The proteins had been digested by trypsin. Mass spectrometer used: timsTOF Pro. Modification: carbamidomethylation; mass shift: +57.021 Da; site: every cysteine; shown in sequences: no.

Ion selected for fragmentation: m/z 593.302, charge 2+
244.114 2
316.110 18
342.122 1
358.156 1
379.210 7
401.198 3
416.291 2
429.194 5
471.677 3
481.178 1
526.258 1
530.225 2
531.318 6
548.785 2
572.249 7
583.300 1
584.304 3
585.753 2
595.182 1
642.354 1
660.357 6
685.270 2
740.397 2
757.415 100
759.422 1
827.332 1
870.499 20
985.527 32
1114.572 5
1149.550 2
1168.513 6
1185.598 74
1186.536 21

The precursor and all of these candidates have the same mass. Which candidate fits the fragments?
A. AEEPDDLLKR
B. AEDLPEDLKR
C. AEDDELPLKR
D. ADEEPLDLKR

B
Ion types: b and y; matched: 4 for A, 11 for B, 5 for C and 5 for D.

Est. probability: 99%
Fragment matches: 316.110 b(3) | 358.156 int. EDL | 379.210 y(6)++ | 401.198 a(4) | 416.291 y(3) | 429.194 b(4) | 526.258 b(5) | 531.318 y(4) | 548.785 y(9)-H2O++ | 583.300 int. PEDLK | 584.304 precursor-H2O++ | 642.354 y(5)-H2O | 660.357 y(5) | 740.397 y(6)-NH3 | 757.415 y(6) | 870.499 y(7) | 985.527 y(8) | 1114.572 y(9) | 1185.598 precursor